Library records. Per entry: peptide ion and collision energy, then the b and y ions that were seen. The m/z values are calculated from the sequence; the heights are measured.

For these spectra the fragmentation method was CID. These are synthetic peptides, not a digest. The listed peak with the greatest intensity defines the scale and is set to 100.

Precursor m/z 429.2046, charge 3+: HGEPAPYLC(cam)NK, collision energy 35
131.081: 1 <y2++>, 147.113: 1 <y1>, 195.088: 1 <b2>, 211.095: 1 <b4++>, 211.097: 1 <y3++>, 246.614: 7 <b5++>, 261.156: 1 <y2>, 267.639: 1 <y4++>
295.140: 4 <b6++>, 324.130: 2 <b3>, 349.171: 1 <y5++>, 376.672: 3 <b7++>, 397.697: 100 <y6++>, 421.183: 9 <b4>, 421.186: 9 <y3>, 433.214: 1 <b8++>
433.215: 1 <y7++>, 492.220: 40 <b5>, 534.270: 4 <y4>, 546.263: 1 <y9++>, 570.251: 1 <b10++>, 574.774: 1 <y10++>, 589.273: 1 <b6>, 697.334: 3 <y5>
752.336: 2 <b7>, 794.387: 9 <y6>, 865.420: 1 <b8>, 865.424: 1 <y7>

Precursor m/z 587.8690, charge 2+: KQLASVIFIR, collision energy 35
175.119: 3 <y1>, 257.161: 6 <b2>, 288.203: 3 <y2>, 314.195: 1 <b6++>, 324.216: 1 <y5++>, 370.245: 8 <b3>, 403.250: 1 <y7++>, 435.271: 18 <y3>
441.282: 8 <b4>, 444.271: 1 <b8++>, 523.821: 12 <y9++>, 528.314: 3 <b5>, 548.355: 24 <y4>, 627.382: 4 <b6>, 647.424: 12 <y5>, 734.456: 35 <y6>
740.466: 5 <b7>, 805.493: 53 <y7>, 887.535: 3 <b8>, 918.577: 86 <y8>, 1000.619: 7 <b9>, 1046.636: 100 <y9>

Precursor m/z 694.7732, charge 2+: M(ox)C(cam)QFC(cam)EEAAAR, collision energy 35
246.156: 16 <y2>, 259.140: 1 <y5++>, 308.073: 33 <b2>, 317.193: 24 <y3>, 388.230: 33 <y4>, 403.677: 1 <y7++>, 436.132: 34 <b3>, 477.211: 1 <y8++>
517.273: 31 <y5>, 541.240: 3 <y9++>, 583.200: 31 <b4>, 621.255: 6 <y10++>, 646.315: 37 <y6>, 743.231: 7 <b5>, 806.346: 84 <y7>, 872.274: 8 <b6>
953.415: 100 <y8>, 1001.316: 11 <b7>, 1072.353: 12 <b8>, 1081.473: 54 <y9>, 1143.390: 11 <b9>, 1214.427: 10 <b10>, 1241.504: 5 <y10>

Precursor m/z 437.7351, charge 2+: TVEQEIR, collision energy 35
175.119: 5 <y1>, 201.123: 29 <b2>, 273.156: 1 <y4++>, 288.203: 7 <y2>, 330.166: 5 <b3>, 337.677: 7 <y5++>, 387.211: 3 <y6++>, 417.246: 5 <y3>
458.225: 1 <b4>, 545.304: 12 <y4>, 587.267: 3 <b5>, 674.347: 100 <y5>, 700.351: 3 <b6>, 773.415: 1 <y6>

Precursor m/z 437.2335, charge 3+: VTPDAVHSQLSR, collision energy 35
175.119: 1 <y1>, 188.121: 1 <y3++>, 201.123: 11 <b2>, 252.150: 1 <y4++>, 262.151: 1 <y2>, 295.666: 1 <y5++>, 298.176: 1 <b3>, 360.687: 1 <b7++>
375.235: 1 <y3>, 404.203: 1 <b8++>, 413.730: 1 <y7++>, 449.249: 1 <y8++>, 468.233: 1 <b9++>, 484.240: 1 <b5>, 503.294: 1 <y4>, 506.762: 1 <y9++>
555.289: 100 <y10++>, 568.291: 1 <b11++>, 583.309: 1 <b6>, 590.326: 1 <y5>, 605.812: 1 <y11++>, 727.385: 1 <y6>, 826.453: 1 <y7>, 897.490: 1 <y8>
935.458: 1 <b9>

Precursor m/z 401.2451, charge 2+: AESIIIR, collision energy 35
175.119: 14 <y1>, 201.087: 45 <b2>, 288.119: 15 <b3>, 288.203: 15 <y2>, 301.205: 2 <y5++>, 365.727: 2 <y6++>, 401.203: 1 <b4>, 401.287: 1 <y3>
514.287: 15 <b5>, 514.371: 15 <y4>, 601.403: 100 <y5>, 627.371: 3 <b6>, 730.446: 1 <y6>

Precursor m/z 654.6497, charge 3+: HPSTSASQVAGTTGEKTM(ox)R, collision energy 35
212.103: 3 <b4++>, 212.105: 3 <y3++>, 235.119: 100 <b2>, 276.152: 6 <y4++>, 291.138: 1 <b6++>, 322.151: 8 <b3>, 322.154: 8 <y2>, 369.184: 6 <y6++>
423.199: 26 <b4>, 423.202: 26 <y3>, 448.217: 16 <b9++>, 470.232: 15 <y8++>, 483.736: 12 <b10++>, 498.743: 38 <y9++>, 510.231: 4 <b5>, 512.246: 18 <b11++>
534.261: 20 <y10++>, 551.297: 15 <y4>, 581.268: 28 <b6>, 583.795: 18 <y11++>, 641.805: 13 <b14++>, 647.825: 23 <y12++>, 668.300: 1 <b7>, 680.340: 9 <y5>
691.341: 14 <y13++>, 706.326: 2 <b15++>, 737.361: 30 <y6>, 770.374: 14 <b16++>, 770.375: 14 <y15++>, 796.358: 19 <b8>, 820.897: 68 <b17++>, 820.899: 68 <y16++>
838.409: 19 <y7>, 894.415: 12 <b18++>, 895.427: 10 <b9>, 939.456: 7 <y8>, 966.464: 4 <b10>, 996.478: 27 <y9>, 1023.485: 5 <b11>, 1067.515: 21 <y10>
1225.581: 1 <b13>, 1411.645: 1 <b15>

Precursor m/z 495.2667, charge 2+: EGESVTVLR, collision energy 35
175.119: 7 <y1>, 187.071: 2 <b2>, 288.203: 30 <y2>, 294.197: 1 <y5++>, 316.114: 3 <b3>, 337.713: 1 <y6++>, 387.271: 17 <y3>, 402.235: 1 <y7++>
403.146: 1 <b4>, 430.745: 1 <y8++>, 488.319: 100 <y4>, 502.214: 1 <b5>, 587.388: 10 <y5>, 603.262: 1 <b6>, 674.420: 12 <y6>, 702.330: 1 <b7>
803.462: 2 <y7>, 815.415: 1 <b8>, 860.484: 1 <y8>

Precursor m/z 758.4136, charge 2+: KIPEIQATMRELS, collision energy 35
219.134: 1 <y2>, 242.186: 4 <b2>, 339.239: 1 <b3>, 348.177: 1 <y3>, 355.216: 1 <b6++>, 390.734: 1 <b7++>, 404.205: 1 <y7++>, 441.258: 1 <b8++>
468.234: 5 <y8++>, 468.282: 5 <b4>, 504.278: 5 <y4>, 506.778: 1 <b9++>, 581.366: 3 <b5>, 589.298: 1 <y10++>, 635.318: 6 <y5>, 637.824: 100 <y11++>
649.350: 16 <b11++>, 694.366: 21 <y12++>, 705.892: 45 <b12++>, 709.424: 2 <b6>, 736.366: 11 <y6>, 780.461: 1 <b7>, 807.403: 10 <y7>, 881.509: 2 <b8>
935.461: 17 <y8>, 1012.550: 2 <b9>, 1048.546: 12 <y9>, 1168.651: 1 <b10>, 1177.588: 3 <y10>, 1274.641: 85 <y11>, 1297.693: 1 <b11>, 1387.725: 3 <y12>

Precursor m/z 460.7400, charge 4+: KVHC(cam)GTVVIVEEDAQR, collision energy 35
152.092: 1 <y2++>, 175.119: 9 <y1>, 183.118: 1 <b3++>, 187.611: 4 <y3++>, 228.171: 2 <b2>, 228.448: 2 <b6+++>, 245.124: 6 <y4++>, 261.471: 2 <b7+++>
263.134: 1 <b4++>, 291.644: 1 <b5++>, 294.494: 1 <b8+++>, 303.178: 11 <y2>, 309.646: 11 <y5++>, 332.188: 4 <b9+++>, 342.168: 2 <b6++>, 365.211: 58 <b10+++>
365.230: 58 <b3>, 374.167: 39 <y6++>, 374.215: 39 <y3>, 391.703: 4 <b7++>, 408.225: 48 <b11+++>, 423.701: 15 <y7++>, 441.237: 26 <b8++>, 451.239: 59 <b12+++>
489.242: 37 <y4>, 497.779: 100 <b9++>, 513.261: 24 <b14+++>, 538.263: 2 <y14+++>, 547.313: 86 <b10++>, 555.947: 6 <b15+++>, 579.312: 1 <y10++>, 582.282: 5 <b5>
611.834: 63 <b11++>, 618.284: 33 <y5>, 676.356: 12 <b12++>, 683.329: 1 <b6>, 733.869: 17 <b13++>, 738.362: 1 <y13++>, 747.327: 17 <y6>, 769.388: 3 <b14++>
833.417: 1 <b15++>, 846.395: 2 <y7>, 881.466: 1 <b8>, 959.479: 1 <y8>

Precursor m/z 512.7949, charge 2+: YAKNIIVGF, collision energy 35
166.086: 22 <y1>, 223.108: 58 <y2>, 235.108: 7 <b2>, 295.668: 1 <b5++>, 322.176: 38 <y3>, 352.211: 3 <b6++>, 363.203: 2 <b3>, 395.745: 1 <y7++>
401.745: 8 <b7++>, 430.255: 11 <b8++>, 431.263: 4 <y8++>, 435.260: 13 <y4>, 477.246: 2 <b4>, 548.344: 1 <y5>, 590.330: 18 <b5>, 662.387: 2 <y6>
703.414: 73 <b6>, 790.482: 22 <y7>, 802.482: 100 <b7>, 859.504: 26 <b8>, 861.519: 3 <y8>

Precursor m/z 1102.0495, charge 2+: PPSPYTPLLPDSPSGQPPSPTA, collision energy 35
375.187: 1 <y4>, 472.240: 1 <y5>, 542.261: 2 <b5>, 569.293: 27 <y6>, 643.309: 5 <b6>, 697.352: 1 <y7>, 740.361: 2 <b7>, 754.373: 2 <y8>
841.405: 2 <y9>, 853.445: 8 <b8>, 938.458: 6 <y10>, 966.529: 100 <b9>, 1025.490: 5 <y11>, 1063.582: 2 <b10>, 1140.517: 1 <y12>, 1178.609: 3 <b11>
1237.570: 89 <y13>, 1265.641: 5 <b12>, 1350.654: 9 <y14>, 1362.694: 1 <b13>, 1449.726: 2 <b14>, 1463.738: 1 <y15>, 1506.747: 1 <b15>, 1560.790: 6 <y16>
1634.806: 29 <b16>, 1661.838: 2 <y17>, 1731.859: 1 <b17>, 1828.912: 1 <b18>, 1915.944: 2 <b19>

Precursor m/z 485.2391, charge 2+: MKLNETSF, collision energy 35
166.086: 52 <y1>, 244.138: 2 <b4++>, 253.118: 51 <y2>, 260.143: 37 <b2>, 354.166: 34 <y3>, 359.184: 2 <b6++>, 373.227: 14 <b3>, 402.700: 6 <b7++>
483.209: 1 <y4>, 487.270: 1 <b4>, 597.251: 13 <y5>, 616.312: 46 <b5>, 710.336: 54 <y6>, 717.360: 53 <b6>, 804.392: 100 <b7>, 838.430: 20 <y7>

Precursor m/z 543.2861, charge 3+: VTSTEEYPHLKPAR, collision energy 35
175.119: 1 <y1>, 201.123: 34 <b2>, 236.156: 1 <y4++>, 246.156: 1 <y2>, 288.155: 1 <b3>, 292.698: 1 <y5++>, 343.209: 4 <y3>, 361.227: 6 <y6++>
389.203: 3 <b4>, 409.753: 34 <y7++>, 491.285: 39 <y8++>, 518.246: 10 <b5>, 522.735: 18 <b9++>, 555.806: 70 <y9++>, 579.277: 1 <b10++>, 584.388: 2 <y5>
620.328: 54 <y10++>, 643.325: 2 <b11++>, 647.288: 5 <b6>, 670.852: 91 <y11++>, 691.851: 1 <b12++>, 721.447: 1 <y6>, 727.370: 1 <b13++>, 764.891: 100 <y13++>
810.352: 5 <b7>, 818.500: 2 <y7>, 907.404: 1 <b8>, 981.563: 1 <y8>, 1044.463: 1 <b9>, 1110.605: 1 <y9>